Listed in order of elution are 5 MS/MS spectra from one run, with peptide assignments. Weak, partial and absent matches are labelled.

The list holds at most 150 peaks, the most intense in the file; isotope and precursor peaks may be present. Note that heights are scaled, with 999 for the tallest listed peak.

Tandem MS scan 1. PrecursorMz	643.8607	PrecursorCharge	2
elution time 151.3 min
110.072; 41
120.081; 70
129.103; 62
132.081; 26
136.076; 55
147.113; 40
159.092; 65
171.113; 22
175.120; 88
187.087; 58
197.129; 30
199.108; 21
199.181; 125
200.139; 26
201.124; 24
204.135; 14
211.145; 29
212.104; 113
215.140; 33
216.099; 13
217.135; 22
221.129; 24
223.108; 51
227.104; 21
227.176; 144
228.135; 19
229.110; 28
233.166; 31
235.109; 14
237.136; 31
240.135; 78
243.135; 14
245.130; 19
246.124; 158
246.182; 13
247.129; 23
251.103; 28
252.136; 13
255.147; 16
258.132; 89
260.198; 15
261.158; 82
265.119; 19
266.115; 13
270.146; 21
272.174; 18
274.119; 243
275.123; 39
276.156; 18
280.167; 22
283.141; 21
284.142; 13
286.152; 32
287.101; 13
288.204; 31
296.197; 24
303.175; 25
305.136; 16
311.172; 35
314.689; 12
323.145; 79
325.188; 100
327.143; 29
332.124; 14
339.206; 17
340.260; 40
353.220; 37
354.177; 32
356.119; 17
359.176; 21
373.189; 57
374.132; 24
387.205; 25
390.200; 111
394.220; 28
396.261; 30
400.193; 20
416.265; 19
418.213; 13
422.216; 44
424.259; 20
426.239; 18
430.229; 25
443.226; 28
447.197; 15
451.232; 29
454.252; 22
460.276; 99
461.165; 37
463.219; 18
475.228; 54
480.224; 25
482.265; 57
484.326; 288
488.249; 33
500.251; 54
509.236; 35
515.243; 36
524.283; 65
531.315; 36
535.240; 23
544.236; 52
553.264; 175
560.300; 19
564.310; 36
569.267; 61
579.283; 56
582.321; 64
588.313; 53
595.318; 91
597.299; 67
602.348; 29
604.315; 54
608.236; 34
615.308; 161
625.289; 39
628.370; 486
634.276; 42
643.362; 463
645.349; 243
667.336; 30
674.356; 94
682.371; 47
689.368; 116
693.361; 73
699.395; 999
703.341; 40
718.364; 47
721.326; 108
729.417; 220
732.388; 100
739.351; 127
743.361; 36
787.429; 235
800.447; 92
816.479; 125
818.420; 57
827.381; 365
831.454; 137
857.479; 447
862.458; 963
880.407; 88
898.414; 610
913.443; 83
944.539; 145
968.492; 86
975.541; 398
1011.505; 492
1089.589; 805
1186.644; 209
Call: VPNIYPWIQR at M+1 (99%)
Calculated mass: 1284.6979 Da | Cleavages seen: 9 of 9 | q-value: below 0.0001
Matched peaks: 136.076 [immonium Y] | 159.092 [immonium W] | 175.120 [y1] | 197.129 [b2] | 286.152 [y2-NH3] | 303.175 [y2] | 311.172 [b3] | 325.188 [internal PNI] | 396.261 [a4] | 416.265 [y3] | 424.259 [b4] | 488.249 [internal PNIY] | 602.348 [y4] | 643.362 [parent^2+] | 682.371 [y5-NH3] | 699.395 [y5] | 862.458 [y6] | 975.541 [y7] | 1089.589 [y8] | 1186.644 [y9]

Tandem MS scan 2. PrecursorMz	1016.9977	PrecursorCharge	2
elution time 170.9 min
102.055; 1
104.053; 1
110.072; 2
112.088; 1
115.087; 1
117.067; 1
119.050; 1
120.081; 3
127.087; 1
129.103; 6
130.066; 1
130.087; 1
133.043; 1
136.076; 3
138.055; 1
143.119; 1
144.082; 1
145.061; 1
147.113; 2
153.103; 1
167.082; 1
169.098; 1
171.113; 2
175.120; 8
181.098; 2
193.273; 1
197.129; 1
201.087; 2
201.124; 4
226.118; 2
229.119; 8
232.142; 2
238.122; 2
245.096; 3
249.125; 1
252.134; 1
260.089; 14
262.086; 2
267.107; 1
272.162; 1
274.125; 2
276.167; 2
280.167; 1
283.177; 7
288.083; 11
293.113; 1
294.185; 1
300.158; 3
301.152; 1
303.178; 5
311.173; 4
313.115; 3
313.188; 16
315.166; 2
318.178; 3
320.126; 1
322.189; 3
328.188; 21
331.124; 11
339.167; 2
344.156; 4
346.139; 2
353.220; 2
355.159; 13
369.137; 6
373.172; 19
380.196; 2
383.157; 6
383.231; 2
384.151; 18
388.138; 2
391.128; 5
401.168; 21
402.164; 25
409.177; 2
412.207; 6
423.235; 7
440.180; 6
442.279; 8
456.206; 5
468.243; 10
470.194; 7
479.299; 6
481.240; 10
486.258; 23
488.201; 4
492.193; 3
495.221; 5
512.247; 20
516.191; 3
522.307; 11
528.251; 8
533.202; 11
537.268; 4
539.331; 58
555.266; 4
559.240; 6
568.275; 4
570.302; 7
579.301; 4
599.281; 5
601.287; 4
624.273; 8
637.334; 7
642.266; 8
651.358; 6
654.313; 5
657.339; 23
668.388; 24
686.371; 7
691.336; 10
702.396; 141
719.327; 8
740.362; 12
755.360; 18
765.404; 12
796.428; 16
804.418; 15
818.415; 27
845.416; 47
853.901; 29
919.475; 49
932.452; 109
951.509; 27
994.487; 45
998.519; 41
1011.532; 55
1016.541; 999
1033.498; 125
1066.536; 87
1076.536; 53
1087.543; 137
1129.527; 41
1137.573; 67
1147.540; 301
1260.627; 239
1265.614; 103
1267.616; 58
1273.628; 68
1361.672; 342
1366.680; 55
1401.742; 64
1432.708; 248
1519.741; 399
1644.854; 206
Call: LN[Deamidated]DGLSATLNTSSTSFTFR (98%)
Calculated mass: 2031.9749 Da | Cleavages seen: 15 of 18 | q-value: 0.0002
Matched peaks: 112.088 [immonium R-NH3] | 120.081 [immonium F] | 143.119 [internal GL-CO] | 171.113 [internal GL] | 175.120 [y1] | 201.124 [a2] | 229.119 [b2] | 249.125 [internal FT] | 272.162 [internal LSA] | 288.083 [internal N[Deamidated]DG] | 322.189 [y2] | 373.172 [a4] | 383.157 [b4-H2O] | 401.168 [b4] | 423.235 [y3] | 570.302 [y4] | 601.287 [b6] | 654.313 [b7-H2O] | 657.339 [y5] | 755.360 [b8-H2O] | 845.416 [y7] | 932.452 [y8] | 1033.498 [y9] | 1129.527 [y10-H2O] | 1147.540 [y10] | 1260.627 [y11] | 1361.672 [y12] | 1432.708 [y13] | 1519.741 [y14]

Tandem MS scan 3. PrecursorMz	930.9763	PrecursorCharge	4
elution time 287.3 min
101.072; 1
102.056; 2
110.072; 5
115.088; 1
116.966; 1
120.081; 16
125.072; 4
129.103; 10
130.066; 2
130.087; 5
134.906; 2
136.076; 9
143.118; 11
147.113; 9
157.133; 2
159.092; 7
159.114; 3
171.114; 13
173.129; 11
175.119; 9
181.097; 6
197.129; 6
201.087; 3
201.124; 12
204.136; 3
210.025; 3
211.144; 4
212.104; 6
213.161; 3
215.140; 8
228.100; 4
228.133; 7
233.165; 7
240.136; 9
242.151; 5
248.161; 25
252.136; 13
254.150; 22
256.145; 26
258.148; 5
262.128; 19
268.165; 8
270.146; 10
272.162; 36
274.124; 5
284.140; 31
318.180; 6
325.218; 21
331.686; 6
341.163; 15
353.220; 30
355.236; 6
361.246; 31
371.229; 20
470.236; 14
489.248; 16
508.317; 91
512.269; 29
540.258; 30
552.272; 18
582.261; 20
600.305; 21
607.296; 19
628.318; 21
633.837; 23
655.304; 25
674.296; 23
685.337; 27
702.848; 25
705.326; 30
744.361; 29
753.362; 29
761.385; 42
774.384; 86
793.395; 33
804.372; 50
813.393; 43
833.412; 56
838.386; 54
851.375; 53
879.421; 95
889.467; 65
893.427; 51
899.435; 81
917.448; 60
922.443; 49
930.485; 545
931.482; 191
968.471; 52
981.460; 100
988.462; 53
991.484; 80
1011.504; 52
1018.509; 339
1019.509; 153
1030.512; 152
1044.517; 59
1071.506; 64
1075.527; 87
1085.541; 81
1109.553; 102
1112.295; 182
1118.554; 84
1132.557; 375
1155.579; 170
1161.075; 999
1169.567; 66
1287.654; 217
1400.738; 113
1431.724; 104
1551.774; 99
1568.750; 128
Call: AVTVFNEKEPTAIPWGQAGVH[Carbamidomethyl]YIC[Carbamidomethyl]ESTGIFLTK (70%)
Matched peaks: 101.072 [immonium Q] | 102.056 [immonium E] | 110.072 [immonium H] | 120.081 [immonium F] | 129.103 [y1-H2O] | 130.087 [y1-NH3] | 136.076 [immonium Y] | 143.118 [a2] | 147.113 [y1] | 159.092 [immonium W] | 171.114 [b2] | 173.129 [internal VT-CO] | 197.129 [internal LT-H2O] | 201.124 [internal VT] | 211.144 [internal IP] | 215.140 [internal LT] | 228.133 [internal AGV] | 248.161 [y2] | 252.136 [internal PTA-H2O] | 254.150 [b3-H2O] | 256.145 [internal PW-CO] | 270.146 [internal PTA] | 272.162 [b3] | 274.124 [internal IC[Carbamidomethyl]] | 284.140 [internal PW] | 318.180 [internal GIF] | 341.163 [internal PWG] | 353.220 [b4-H2O] | 361.246 [y3] | 371.229 [b4] | 508.317 [y4] | 540.258 [internal PWGQA] | 600.305 [b11-NH3^2+] | 744.361 [b7-NH3] | 761.385 [b7] | 774.384 [y20^3+] | 813.393 [y13^2+] | 889.467 [b8] | 981.460 [b26^3+] | 1018.509 [b9] | 1019.509 [b9 isotope] | 1030.512 [y27^3+] | 1155.579 [y10] | 1161.075 [y20^2+] | 1287.654 [b12] | 1400.738 [b13] | 1431.724 [y12]

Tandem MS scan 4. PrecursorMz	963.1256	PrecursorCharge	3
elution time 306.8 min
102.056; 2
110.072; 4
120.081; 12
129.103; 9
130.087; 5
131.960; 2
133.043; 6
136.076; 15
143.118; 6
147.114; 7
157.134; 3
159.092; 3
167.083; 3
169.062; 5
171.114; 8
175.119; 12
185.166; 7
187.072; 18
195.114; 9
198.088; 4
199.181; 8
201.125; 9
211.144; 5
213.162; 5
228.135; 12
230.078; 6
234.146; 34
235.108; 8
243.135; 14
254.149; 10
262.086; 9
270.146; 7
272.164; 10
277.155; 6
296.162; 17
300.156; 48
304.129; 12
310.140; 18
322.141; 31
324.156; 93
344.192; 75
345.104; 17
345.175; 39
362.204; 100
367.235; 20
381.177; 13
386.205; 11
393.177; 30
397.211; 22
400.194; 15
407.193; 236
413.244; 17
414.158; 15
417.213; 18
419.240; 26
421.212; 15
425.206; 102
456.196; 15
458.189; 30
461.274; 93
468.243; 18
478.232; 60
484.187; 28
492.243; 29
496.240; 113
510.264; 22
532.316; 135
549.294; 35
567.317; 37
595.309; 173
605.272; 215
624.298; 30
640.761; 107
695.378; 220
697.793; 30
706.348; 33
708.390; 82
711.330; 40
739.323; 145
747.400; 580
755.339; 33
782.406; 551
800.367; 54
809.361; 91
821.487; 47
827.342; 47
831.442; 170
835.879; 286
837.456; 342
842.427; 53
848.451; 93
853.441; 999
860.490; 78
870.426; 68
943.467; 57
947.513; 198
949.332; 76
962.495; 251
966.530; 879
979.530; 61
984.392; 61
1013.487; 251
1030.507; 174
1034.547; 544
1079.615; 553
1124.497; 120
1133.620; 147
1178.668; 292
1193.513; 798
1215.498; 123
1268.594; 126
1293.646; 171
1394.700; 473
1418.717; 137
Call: ESEAC[Carbamidomethyl]M[Oxidation]TAALEALVTC[Carbamidomethyl]VSSLPSSSTIR at M+1 (90%)
Calculated mass: 2885.3457 Da | Cleavages seen: 8 of 26 | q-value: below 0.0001
Matched peaks: 102.056 [a1] | 133.043 [immonium C(cam)] | 175.119 [y1] | 567.317 [y11^2+] | 747.400 [y7] | 860.490 [y8] | 947.513 [y9] | 949.332 [b9-H2O] | 1034.547 [y10] | 1133.620 [y11] | 1293.646 [y12] | 1394.700 [y13]

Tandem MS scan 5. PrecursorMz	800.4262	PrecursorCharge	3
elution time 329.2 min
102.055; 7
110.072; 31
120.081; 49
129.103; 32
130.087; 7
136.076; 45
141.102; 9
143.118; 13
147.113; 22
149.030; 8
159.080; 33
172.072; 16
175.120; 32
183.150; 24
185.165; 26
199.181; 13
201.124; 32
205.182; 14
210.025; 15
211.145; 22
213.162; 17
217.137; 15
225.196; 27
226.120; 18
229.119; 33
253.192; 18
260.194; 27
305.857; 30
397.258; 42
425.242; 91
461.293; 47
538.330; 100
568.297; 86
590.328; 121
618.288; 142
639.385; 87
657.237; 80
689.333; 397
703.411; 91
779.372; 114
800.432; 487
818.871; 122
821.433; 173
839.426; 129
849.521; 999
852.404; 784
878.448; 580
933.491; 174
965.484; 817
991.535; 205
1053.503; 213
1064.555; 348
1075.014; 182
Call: [Formyl]-NHPQLAYLVEEDIPILEHLK (80%)
Matched peaks: 102.055 [immonium E] | 110.072 [immonium H] | 129.103 [y1-H2O] | 130.087 [y1-NH3] | 136.076 [immonium Y] | 147.113 [y1] | 183.150 [internal IP-CO] | 185.165 [internal LV-CO] | 201.124 [internal VE-CO] | 211.145 [internal IP] | 213.162 [internal LV] | 226.120 [internal PQ] | 229.119 [internal VE] | 260.194 [y2] | 397.258 [y3] | 590.328 [internal PILEH] | 639.385 [y5] | 689.333 [b6] | 703.411 [internal PILEHL] | 800.432 [parent^3+] | 849.521 [y7] | 852.404 [b7] | 965.484 [b8] | 1064.555 [b9]

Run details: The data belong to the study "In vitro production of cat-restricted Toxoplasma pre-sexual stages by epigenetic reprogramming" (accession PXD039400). The study's record names Homo sapiens and Toxoplasma gondii RH. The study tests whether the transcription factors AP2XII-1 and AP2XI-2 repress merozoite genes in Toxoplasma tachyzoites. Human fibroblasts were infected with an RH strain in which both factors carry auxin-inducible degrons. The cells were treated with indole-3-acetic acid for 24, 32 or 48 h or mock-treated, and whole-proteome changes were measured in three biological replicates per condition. The sample: strain: RH AP2XII-1 mAID / AP2XI-2 mAID; material: infected human foreskin fibroblast cells; genotype: AP2XII-1 and AP2XI-2 conditional double knockdown (auxin-inducible degron); treatment: indole-3-acetic acid (AP2 depletion); time: 48 h; medium: DMEM with 10% fetal bovine serum. Proteins were cut into peptides with trypsin. Instrument: Q Exactive HF.